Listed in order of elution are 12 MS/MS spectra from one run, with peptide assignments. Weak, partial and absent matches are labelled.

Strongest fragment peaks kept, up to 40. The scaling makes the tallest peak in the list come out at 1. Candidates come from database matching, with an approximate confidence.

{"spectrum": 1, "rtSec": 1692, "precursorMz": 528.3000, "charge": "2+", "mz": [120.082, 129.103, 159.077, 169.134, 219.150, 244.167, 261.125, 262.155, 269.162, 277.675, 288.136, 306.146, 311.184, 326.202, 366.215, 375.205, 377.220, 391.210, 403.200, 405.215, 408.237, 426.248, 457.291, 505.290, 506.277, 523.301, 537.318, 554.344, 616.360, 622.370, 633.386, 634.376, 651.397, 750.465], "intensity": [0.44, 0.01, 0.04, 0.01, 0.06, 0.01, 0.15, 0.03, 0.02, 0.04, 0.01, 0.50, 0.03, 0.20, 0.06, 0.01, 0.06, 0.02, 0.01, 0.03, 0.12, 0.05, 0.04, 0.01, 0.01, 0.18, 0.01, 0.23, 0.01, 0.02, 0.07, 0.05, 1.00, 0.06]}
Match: TGFVPPGRPK
Confidence: 90%
Molecular formula: C49H78N14O12
Organism: Homo sapiens
Ion assignments:
- 244.17: y2
- 457.29: y4
- 554.34: y5
- 277.68: y5++
- 651.40: y6
- 326.20: y6++
- 750.47: y7
- 159.08: b2
- 306.15: b3
- 405.22: b4
- 129.10: y1-H2O
- 537.32: y5-NH3
- 269.16: y5-NH3++
- 634.38: y6-NH3
- 288.14: b3-H2O
- 377.22: a4
- 311.18: internal PGR
- 408.24: internal PPGR
- 505.29: internal PPGRP
- 120.08: immonium F

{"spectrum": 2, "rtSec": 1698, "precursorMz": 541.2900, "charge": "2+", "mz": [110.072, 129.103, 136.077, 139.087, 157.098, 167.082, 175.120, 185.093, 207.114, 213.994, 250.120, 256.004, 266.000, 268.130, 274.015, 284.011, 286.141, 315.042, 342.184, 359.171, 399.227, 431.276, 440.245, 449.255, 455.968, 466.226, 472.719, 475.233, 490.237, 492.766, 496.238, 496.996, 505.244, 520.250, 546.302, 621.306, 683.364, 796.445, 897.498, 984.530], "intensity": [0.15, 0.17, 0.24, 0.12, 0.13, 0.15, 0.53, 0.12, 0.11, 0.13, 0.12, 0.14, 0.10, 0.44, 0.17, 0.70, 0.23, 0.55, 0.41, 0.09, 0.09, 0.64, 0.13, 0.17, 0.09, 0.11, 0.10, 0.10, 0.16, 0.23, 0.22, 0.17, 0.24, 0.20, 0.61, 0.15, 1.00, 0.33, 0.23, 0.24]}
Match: PSTLHDQKR
Confidence: 90%
Molecular formula: C45H76N16O15
Organism: Homo sapiens
Ion assignments:
- 175.12: y1
- 431.28: y3
- 546.30: y4
- 683.36: y5
- 342.18: y5++
- 796.45: y6
- 897.50: y7
- 449.26: y7++
- 984.53: y8
- 492.77: y8++
- 185.09: b2
- 286.14: b3
- 399.23: b4
- 440.25: y7-H2O++
- 167.08: b2-H2O
- 268.13: b3-H2O
- 157.10: a2
- 110.07: immonium H

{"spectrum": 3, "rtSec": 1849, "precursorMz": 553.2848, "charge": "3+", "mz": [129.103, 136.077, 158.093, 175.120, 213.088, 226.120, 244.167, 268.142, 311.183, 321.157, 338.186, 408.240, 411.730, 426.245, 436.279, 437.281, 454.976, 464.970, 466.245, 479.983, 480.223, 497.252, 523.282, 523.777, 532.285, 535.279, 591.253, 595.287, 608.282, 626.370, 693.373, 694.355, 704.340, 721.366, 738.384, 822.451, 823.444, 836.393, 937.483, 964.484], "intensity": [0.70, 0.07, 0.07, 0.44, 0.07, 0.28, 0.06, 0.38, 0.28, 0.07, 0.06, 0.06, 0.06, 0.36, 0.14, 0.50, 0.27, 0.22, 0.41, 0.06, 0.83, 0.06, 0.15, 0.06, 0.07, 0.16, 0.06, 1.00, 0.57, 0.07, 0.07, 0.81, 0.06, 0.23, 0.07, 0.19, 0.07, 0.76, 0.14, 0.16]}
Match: [-17.0265]-QRPDQLDKVEQYR
Confidence: 99%
Molecular formula: C71H112N22O24
Organism: Homo sapiens
Ion assignments:
- 175.12: y1
- 338.19: y2
- 466.25: y3
- 595.29: y4
- 694.36: y5
- 822.45: y6
- 411.73: y6++
- 937.48: y7
- 268.14: b2
- 480.22: b4
- 608.28: b5
- 721.37: b6
- 836.39: b7
- 964.48: b8
- 532.29: b9++
- 158.09: y1-NH3
- 321.16: y2-NH3
- 591.25: b5-NH3
- 704.34: b6-NH3
- 523.28: b9-H2O++
- 693.37: a6
- 213.09: internal PD
- 497.25: internal RPDQ
- 136.08: immonium Y

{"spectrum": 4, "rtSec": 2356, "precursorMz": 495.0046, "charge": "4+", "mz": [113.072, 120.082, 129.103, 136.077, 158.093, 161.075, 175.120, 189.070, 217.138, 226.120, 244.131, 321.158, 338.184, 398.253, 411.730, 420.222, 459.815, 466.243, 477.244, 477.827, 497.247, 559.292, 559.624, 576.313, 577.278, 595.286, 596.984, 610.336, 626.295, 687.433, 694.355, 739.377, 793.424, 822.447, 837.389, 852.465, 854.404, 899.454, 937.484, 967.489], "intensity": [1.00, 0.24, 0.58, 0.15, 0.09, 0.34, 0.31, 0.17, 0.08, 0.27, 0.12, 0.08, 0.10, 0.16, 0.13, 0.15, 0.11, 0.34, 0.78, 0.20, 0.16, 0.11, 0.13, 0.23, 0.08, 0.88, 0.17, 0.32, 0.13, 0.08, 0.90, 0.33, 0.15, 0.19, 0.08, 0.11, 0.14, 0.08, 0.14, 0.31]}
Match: GMLQ[+0.9840]RPDQLDKVEQYR
Confidence: 50%
Runners-up: GMLQRPDQ[+0.9840]LDKVEQYR 40%
Organism: Homo sapiens
Ion assignments for the first candidate:
- 175.12: y1
- 338.18: y2
- 466.24: y3
- 595.29: y4
- 694.36: y5
- 822.45: y6
- 411.73: y6++
- 937.48: y7
- 559.29: y13+++
- 596.98: y14+++
- 189.07: b2
- 158.09: y1-NH3
- 321.16: y2-NH3
- 577.28: y4-H2O
- 161.08: a2
- 244.13: internal DK
- 497.25: internal RPDQ
- 136.08: immonium Y
- 559.62: y13+++ 13C

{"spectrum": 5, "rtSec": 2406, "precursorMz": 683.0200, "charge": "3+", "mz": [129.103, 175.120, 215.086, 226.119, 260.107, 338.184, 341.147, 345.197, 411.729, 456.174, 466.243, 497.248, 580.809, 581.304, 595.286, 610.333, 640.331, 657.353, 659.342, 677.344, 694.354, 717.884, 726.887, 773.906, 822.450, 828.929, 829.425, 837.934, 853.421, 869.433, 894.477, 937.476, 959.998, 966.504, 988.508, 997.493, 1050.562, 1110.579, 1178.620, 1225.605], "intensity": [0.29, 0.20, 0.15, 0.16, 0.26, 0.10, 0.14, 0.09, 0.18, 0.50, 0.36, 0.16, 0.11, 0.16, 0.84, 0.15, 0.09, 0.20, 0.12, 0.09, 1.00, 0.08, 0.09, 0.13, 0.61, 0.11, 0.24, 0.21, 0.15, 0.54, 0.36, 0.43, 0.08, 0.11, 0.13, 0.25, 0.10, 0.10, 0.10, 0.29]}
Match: AGMLQRPDQLDKVEQYR
Confidence: 99%
Molecular formula: C87H143N27O28S
Organism: Homo sapiens
Ion assignments:
- 175.12: y1
- 338.18: y2
- 466.24: y3
- 595.29: y4
- 694.35: y5
- 822.45: y6
- 411.73: y6++
- 937.48: y7
- 1050.56: y8
- 1178.62: y9
- 773.91: y12++
- 837.93: y13++
- 894.48: y14++
- 960.00: y15++
- 988.51: y16++
- 659.34: y16+++
- 260.11: b3
- 657.35: b6
- 869.43: b8
- 997.49: b9
- 1110.58: b10
- 1225.61: b11
- 726.89: b13++
- 580.81: y9-H2O++
- 581.30: y9-NH3++
- 828.93: y13-H2O++
- 829.43: y13-NH3++
- 640.33: b6-NH3
- 717.88: b13-H2O++
- 341.15: internal PDQ
- 497.25: internal QRPD

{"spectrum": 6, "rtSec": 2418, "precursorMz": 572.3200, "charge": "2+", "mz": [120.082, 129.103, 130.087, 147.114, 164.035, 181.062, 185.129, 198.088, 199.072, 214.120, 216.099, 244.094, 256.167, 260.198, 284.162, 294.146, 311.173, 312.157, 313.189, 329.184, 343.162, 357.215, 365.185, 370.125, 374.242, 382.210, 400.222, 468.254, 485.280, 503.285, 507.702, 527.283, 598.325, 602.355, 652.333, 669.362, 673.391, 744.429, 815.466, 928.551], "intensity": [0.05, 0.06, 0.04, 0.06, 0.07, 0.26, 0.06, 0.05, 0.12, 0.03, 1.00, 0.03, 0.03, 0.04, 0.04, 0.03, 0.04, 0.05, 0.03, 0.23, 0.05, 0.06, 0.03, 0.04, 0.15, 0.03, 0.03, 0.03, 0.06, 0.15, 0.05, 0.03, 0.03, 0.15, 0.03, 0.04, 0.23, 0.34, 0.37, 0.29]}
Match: SQLAAAVENLK
Confidence: 90%
Molecular formula: C49H86N14O17
Organism: Homo sapiens
Ion assignments:
- 147.11: y1
- 260.20: y2
- 374.24: y3
- 503.29: y4
- 602.36: y5
- 673.39: y6
- 744.43: y7
- 815.47: y8
- 928.55: y9
- 216.10: b2
- 329.18: b3
- 400.22: b4
- 129.10: y1-H2O
- 130.09: y1-NH3
- 357.22: y3-NH3
- 198.09: b2-H2O
- 199.07: b2-NH3
- 311.17: b3-H2O
- 312.16: b3-NH3
- 382.21: b4-H2O
- 185.13: internal LA
- 214.12: internal AAA
- 244.09: internal EN
- 256.17: internal LAA
- 313.19: internal QLA
- 343.16: internal VEN

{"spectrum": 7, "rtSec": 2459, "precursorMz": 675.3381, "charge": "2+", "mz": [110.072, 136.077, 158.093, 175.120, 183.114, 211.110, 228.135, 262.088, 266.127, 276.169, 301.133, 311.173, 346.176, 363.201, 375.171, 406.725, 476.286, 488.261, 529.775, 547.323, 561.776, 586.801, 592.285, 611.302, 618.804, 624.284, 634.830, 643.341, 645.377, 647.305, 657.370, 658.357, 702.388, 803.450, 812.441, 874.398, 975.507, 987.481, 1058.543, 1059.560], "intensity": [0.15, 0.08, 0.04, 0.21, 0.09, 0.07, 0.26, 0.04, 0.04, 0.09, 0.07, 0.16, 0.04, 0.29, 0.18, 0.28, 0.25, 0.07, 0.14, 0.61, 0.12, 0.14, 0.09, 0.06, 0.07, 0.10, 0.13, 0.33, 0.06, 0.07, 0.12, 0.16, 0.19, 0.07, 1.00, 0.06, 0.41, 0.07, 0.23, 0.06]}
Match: LNM[+15.9949]YHQALSTR
Confidence: 99%
Molecular formula: C57H92N18O18S
Organism: Homo sapiens
Ion assignments:
- 175.12: y1
- 276.17: y2
- 363.20: y3
- 476.29: y4
- 547.32: y5
- 812.44: y7
- 406.73: y7++
- 975.51: y8
- 488.26: y8++
- 561.78: y9++
- 618.80: y10++
- 228.14: b2
- 375.17: b3
- 874.40: b7
- 987.48: b8
- 158.09: y1-NH3
- 346.18: y3-NH3
- 657.37: y6-H2O
- 658.36: y6-NH3
- 1058.54: y9-CH4SO
- 529.78: y9-CH4SO++
- 586.80: y10-CH4SO++
- 211.11: b2-NH3
- 311.17: b3-CH4SO
- 611.30: b5-CH4SO
- 643.34: prec-CH4SO++
- 262.09: internal NM[+15.9949]
- 266.13: internal HQ
- 301.13: internal YH
- 110.07: immonium H
- 136.08: immonium Y

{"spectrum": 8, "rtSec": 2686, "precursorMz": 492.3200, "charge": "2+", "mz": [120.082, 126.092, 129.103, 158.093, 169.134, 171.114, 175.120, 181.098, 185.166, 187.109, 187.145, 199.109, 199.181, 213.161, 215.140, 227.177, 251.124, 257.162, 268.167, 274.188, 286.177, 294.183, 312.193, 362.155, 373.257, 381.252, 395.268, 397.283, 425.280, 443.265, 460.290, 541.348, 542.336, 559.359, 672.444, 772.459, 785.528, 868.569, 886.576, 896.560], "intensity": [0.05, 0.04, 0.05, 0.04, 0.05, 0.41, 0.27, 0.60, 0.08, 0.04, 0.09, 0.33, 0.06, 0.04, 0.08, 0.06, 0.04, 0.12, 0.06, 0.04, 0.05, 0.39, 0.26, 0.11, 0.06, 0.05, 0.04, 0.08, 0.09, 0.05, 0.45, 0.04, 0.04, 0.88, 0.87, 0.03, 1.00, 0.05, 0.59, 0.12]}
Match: PTLLVSVVR
Confidence: 99%
Molecular formula: C45H82N12O12
Organism: Homo sapiens
Ion assignments:
- 175.12: y1
- 274.19: y2
- 373.26: y3
- 460.29: y4
- 559.36: y5
- 672.44: y6
- 785.53: y7
- 886.58: y8
- 199.11: b2
- 312.19: b3
- 425.28: b4
- 158.09: y1-NH3
- 257.16: y2-NH3
- 443.27: y4-NH3
- 541.35: y5-H2O
- 542.34: y5-NH3
- 868.57: y8-H2O
- 181.10: b2-H2O
- 294.18: b3-H2O
- 171.11: a2
- 397.28: a4
- 185.17: internal LV-CO
- 187.11: internal VS
- 187.15: internal TL-CO
- 199.18: internal LL-CO
- 213.16: internal LV
- 215.14: internal TL
- 227.18: internal LL
- 268.17: internal VSV-H2O
- 286.18: internal VSV

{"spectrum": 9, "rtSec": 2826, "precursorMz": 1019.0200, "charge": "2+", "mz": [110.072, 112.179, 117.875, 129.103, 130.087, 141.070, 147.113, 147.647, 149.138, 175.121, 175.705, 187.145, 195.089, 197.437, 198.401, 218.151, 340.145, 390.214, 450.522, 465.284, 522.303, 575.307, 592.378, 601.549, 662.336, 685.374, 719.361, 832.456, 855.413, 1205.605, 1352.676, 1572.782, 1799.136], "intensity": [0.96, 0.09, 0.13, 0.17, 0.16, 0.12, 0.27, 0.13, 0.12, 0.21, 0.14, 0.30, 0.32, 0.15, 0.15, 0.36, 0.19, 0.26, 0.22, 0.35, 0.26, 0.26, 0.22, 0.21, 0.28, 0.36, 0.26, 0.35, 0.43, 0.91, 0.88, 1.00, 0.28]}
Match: TLIHGYFGSTQGLSDELAK
Confidence: 99%
Molecular formula: C91H141N23O30
Organism: Homo sapiens
Ion assignments:
- 147.11: y1
- 218.15: y2
- 575.31: y5
- 662.34: y6
- 832.46: y8
- 1352.68: y13
- 1572.78: y15
- 855.41: y16++
- 465.28: b4
- 522.30: b5
- 685.37: b6
- 1205.61: b11
- 129.10: y1-H2O
- 130.09: y1-NH3
- 187.15: a2
- 195.09: internal HG
- 110.07: immonium H

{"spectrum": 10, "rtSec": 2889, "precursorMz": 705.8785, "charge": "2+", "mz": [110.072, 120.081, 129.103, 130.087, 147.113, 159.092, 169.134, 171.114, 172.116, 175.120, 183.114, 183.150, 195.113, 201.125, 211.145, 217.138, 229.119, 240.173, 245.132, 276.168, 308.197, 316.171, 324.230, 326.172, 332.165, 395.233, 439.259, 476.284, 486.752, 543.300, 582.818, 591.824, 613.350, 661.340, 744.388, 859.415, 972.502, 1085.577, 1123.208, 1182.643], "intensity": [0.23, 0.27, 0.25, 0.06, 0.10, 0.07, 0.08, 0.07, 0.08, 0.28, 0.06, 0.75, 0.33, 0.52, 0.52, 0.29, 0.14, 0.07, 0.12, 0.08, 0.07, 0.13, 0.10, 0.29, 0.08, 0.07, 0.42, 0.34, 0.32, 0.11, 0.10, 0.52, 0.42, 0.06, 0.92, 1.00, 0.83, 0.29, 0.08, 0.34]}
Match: DLPLLDMHTVTR
Confidence: 99%
Molecular formula: C61H103N17O19S
Organism: Homo sapiens
Ion assignments:
- 175.12: y1
- 276.17: y2
- 476.28: y4
- 613.35: y5
- 744.39: y6
- 859.42: y7
- 972.50: y8
- 486.75: y8++
- 1085.58: y9
- 543.30: y9++
- 1182.64: y10
- 591.82: y10++
- 229.12: b2
- 326.17: b3
- 439.26: b4
- 582.82: y10-H2O++
- 201.13: a2
- 183.15: internal LP-CO
- 211.15: internal LP
- 324.23: internal LPL
- 110.07: immonium H

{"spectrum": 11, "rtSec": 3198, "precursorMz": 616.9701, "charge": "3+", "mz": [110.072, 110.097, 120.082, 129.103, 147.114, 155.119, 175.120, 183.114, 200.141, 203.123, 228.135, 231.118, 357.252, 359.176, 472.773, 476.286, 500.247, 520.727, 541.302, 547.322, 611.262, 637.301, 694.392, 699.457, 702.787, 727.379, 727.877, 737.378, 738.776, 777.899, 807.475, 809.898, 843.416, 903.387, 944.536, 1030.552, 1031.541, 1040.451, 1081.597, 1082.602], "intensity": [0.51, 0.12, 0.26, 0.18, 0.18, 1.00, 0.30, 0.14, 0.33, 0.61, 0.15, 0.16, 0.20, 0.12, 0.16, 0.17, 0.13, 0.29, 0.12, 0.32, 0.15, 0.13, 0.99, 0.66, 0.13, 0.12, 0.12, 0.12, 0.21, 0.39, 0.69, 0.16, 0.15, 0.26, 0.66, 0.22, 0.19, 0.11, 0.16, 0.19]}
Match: VMM[+15.9949]ENFHHIFATLSR
Confidence: 99%
Molecular formula: C82H125N23O22S2
Organism: Homo sapiens
Ion assignments:
- 175.12: y1
- 476.29: y4
- 547.32: y5
- 694.39: y6
- 807.48: y7
- 944.54: y8
- 472.77: y8++
- 1081.60: y9
- 541.30: y9++
- 809.90: y13++
- 231.12: b2
- 727.38: y12-H2O++
- 777.90: y13-CH4SO++
- 203.12: a2
- 110.07: immonium H
- 120.08: immonium F
- 727.88: y12-H2O++ 13C
- 1082.60: y9 13C

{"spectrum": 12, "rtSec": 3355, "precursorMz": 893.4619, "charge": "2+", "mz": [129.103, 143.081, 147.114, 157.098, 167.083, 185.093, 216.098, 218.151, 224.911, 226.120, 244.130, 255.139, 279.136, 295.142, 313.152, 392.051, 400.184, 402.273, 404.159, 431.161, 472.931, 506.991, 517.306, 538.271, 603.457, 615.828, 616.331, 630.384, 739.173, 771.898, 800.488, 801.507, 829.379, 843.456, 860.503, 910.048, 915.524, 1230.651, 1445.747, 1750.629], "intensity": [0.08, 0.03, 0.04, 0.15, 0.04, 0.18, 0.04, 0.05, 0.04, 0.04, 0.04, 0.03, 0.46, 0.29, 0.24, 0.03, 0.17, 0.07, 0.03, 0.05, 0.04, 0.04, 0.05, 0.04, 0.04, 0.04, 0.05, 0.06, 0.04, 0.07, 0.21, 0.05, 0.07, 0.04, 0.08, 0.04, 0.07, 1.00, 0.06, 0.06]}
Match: GVSPSQPSMDGILDAIAK
Confidence: 99%
Molecular formula: C76H128N20O27S
Organism: Homo sapiens
Ion assignments:
- 147.11: y1
- 218.15: y2
- 402.27: y4
- 517.31: y5
- 630.38: y6
- 800.49: y8
- 915.52: y9
- 1230.65: y12
- 615.83: y12++
- 1445.75: y14
- 771.90: y15++
- 157.10: b2
- 244.13: b3
- 226.12: b3-H2O
- 538.27: b6-H2O
- 129.10: a2
- 167.08: internal SP-H2O
- 185.09: internal SP
- 216.10: internal SQ
- 295.14: internal PSQ-H2O
- 313.15: internal PSQ
- 400.18: internal SPSQ
- 431.16: internal PSMD
- 616.33: y12++ 13C

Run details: Species sampled: Homo sapiens. Fragmentation by HCD.